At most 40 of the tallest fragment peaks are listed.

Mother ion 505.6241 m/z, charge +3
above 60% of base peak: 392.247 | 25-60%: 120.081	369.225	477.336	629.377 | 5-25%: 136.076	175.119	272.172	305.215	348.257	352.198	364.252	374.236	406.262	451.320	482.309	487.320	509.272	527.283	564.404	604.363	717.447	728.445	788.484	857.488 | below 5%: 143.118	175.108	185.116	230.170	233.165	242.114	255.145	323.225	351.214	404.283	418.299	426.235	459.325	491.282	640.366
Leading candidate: TTGIATIEVFLPPR (99%)
Theoretical neutral mass: 1513.8504 Da
Precursor mass error: +0.0 ppm
Bonds covered: 7 of 13
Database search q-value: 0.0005
Protein match: Negative regulator of ubiquitin-like proteins 1 (Nub1, A0ABK0LZ87)
Location: 87-100
Species: Rattus norvegicus
Measured neutral mass: 1513.850 Da
Annotation: 175.12 [y1], 272.17 [y2], 369.23 [y3], 185.12 [y3^2], 482.31 [y4], 629.38 [y5], 728.45 [y6], 857.49 [y7], 255.15 [y2-NH3], 351.21 [y3-H2O], 352.20 [y3-NH3], 242.11 [b3-H2O], 426.24 [b5-H2O], 527.28 [b6-H2O], 640.37 [b7-H2O], 175.11 [a2], 120.08 [imm. F]

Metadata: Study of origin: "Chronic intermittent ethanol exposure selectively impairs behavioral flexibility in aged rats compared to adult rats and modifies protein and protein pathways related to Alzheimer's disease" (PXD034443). The sample comes from Rattus norvegicus. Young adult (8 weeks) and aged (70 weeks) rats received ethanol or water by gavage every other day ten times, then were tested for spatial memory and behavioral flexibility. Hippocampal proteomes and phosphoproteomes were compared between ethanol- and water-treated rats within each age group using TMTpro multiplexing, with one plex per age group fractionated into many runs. Experimental condition: material: hippocampus; time: young adult (8 weeks old at start); tmt mix: ethanol gavage and water gavage rats; fraction: 2. Digestion enzyme: trypsin. Data acquired on Q Exactive HF.